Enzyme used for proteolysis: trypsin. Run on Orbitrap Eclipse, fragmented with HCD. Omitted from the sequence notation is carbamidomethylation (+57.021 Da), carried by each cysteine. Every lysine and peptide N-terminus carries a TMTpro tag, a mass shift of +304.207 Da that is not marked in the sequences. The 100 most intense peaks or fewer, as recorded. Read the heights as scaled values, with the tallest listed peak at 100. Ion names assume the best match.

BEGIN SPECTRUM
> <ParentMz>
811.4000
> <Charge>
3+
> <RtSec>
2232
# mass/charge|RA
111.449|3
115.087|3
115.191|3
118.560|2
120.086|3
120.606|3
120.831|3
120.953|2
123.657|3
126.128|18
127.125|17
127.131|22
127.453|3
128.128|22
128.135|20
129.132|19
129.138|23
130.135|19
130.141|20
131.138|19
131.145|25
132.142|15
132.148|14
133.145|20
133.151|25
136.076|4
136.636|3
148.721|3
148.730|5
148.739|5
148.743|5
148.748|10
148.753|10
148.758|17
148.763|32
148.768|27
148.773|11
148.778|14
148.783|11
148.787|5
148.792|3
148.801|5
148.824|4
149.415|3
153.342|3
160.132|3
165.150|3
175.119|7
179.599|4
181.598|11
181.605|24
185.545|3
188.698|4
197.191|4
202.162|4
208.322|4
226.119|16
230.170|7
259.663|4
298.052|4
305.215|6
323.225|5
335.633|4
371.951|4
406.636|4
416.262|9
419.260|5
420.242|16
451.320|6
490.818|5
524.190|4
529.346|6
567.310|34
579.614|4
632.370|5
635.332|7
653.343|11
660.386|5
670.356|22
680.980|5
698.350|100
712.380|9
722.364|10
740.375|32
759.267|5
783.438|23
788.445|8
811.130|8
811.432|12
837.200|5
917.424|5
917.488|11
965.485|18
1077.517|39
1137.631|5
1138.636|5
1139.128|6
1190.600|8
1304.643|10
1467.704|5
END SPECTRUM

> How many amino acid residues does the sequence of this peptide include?
Residue count: 18.

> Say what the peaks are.
175.119 -> y1 +R, 416.262 -> y3 +QI, 529.346 -> y4 +I, 660.386 -> y5 +M, 788.445 -> y6 +Q, 917.488 -> y7 +E, 1077.517 -> y8 +C, 1190.600 -> y9 +I, 1304.643 -> y10 +N, 1467.704 -> y11 +Y, 653.343 -> b4, 740.375 -> b5 +S, 965.485 -> b7 +PQ, 635.332 -> b4-H2O, 722.364 -> b5-H2O, 712.380 -> a5, 136.076 -> imm. Y, 305.215 -> cleaved tag, 126.128 -> reporter ion, 127.125 -> reporter ion, 127.131 -> reporter ion, 128.128 -> reporter ion, 128.135 -> reporter ion, 129.132 -> reporter ion, 129.138 -> reporter ion, 130.135 -> reporter ion, 130.141 -> reporter ion, 131.138 -> reporter ion, 131.145 -> reporter ion, 132.142 -> reporter ion, 132.148 -> reporter ion, 133.145 -> reporter ion, 133.151 -> reporter ion

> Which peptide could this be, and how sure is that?
1) SSSSSPQYNICEQMIQIR [0.99]

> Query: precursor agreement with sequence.
Theoretical m/z = 811.4005, thus error = -0.6 ppm.

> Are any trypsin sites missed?
No site was missed.